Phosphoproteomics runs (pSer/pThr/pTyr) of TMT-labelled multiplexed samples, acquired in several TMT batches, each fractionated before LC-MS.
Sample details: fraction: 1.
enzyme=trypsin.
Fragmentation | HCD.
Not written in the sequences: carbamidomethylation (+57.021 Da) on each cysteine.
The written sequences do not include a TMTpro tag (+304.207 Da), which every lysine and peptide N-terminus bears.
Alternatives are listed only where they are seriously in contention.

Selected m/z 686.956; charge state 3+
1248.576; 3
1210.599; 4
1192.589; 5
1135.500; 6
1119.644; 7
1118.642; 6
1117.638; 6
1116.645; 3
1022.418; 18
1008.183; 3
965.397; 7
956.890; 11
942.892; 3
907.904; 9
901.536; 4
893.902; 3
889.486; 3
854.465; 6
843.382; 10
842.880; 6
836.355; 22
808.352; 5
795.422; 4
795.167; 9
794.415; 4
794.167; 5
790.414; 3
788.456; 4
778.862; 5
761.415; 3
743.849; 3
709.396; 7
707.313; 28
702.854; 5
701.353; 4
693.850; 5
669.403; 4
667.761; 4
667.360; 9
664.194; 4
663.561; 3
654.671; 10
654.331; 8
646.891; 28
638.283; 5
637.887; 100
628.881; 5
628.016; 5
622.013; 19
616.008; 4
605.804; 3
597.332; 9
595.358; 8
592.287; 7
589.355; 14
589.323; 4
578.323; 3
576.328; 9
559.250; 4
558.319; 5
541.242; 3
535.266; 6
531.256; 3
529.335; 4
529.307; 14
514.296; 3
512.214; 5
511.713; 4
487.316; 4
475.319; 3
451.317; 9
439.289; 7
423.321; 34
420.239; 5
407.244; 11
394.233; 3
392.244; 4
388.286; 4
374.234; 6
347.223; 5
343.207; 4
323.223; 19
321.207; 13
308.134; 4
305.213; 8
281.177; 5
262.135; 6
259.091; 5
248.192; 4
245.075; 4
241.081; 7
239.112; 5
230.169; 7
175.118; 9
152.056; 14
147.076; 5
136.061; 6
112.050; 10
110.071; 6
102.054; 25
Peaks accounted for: 420.24 [b1]; 535.27 [b2]; 592.29 [b3]; 707.31 [b4]; 836.36 [b5]; 965.40 [b6]; 1022.42 [b7]; 1135.50 [b8]; 1248.58 [b9]; 743.85 [b11 2+]; 259.09 [y2-H2O]; 667.76 [y11-H2O 2+]; 842.88 [b13-H3PO4 2+]; 392.24 [a1]; 102.05 [immonium E]; 110.07 [immonium H]; 305.21 [tag ion]; 843.38 [b13-H3PO4 2+ M+1]
Candidates, best first: {"DDGDEEGLLTHS[+79.9663]EEE": 0.70, "DDGDEEGLLT[+79.9663]HSEEE": 0.20}
Neutral mass: 2057.846 Da